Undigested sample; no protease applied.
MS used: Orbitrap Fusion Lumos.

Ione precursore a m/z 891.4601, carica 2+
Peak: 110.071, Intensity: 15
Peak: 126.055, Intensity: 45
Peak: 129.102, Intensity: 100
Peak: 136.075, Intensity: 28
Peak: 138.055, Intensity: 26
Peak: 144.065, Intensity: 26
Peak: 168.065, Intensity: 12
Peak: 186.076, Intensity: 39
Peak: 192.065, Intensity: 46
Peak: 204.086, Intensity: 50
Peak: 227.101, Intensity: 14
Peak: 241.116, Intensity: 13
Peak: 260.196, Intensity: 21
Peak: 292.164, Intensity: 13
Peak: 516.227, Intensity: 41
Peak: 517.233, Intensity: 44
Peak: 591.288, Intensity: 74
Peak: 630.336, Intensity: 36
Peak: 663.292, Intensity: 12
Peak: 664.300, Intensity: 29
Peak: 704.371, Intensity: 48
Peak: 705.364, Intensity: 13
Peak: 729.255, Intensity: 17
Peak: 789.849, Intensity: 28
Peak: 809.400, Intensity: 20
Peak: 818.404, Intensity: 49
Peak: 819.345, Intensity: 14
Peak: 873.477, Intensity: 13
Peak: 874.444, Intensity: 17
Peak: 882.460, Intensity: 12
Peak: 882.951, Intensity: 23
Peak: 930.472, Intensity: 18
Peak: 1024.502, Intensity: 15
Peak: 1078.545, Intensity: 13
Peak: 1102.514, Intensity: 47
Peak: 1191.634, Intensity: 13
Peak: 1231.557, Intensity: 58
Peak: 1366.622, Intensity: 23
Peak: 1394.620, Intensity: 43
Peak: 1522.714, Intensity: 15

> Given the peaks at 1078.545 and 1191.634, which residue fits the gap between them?
The residue mass of leucine or isoleucine (L/I) is 113.084, which matches the gap of 113.089.

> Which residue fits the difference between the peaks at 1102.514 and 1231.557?
A difference of 129.043 is observed; it matches glutamate (E), residue mass 129.043.

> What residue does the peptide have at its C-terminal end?
Lysine, written K.

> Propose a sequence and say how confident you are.
RGYVDIPEGDEYKLK, probability 99%

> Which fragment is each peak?
y1-H2O 129.102
immonium Y 136.075
internal-PE 227.101
y2 260.196
internal-YK 292.164
b5 591.288
b6 704.371
b14-H2O++ 809.400
b14++ 818.404
precursor-NH3++ 882.951
b8 930.472
y9 1078.545
b10 1102.514
y10 1191.634
b11 1231.557
a12 1366.622
b12 1394.620
b13 1522.714

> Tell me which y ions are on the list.
y2, y9 and y10.

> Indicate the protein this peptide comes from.
Cathepsin L-like protein (A0A6G7S618), residues 228 to 242 (other genes whose proteins hold it: 1).

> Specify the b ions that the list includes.
b5, b6, b8, b10, b11, b12, b13 and b14.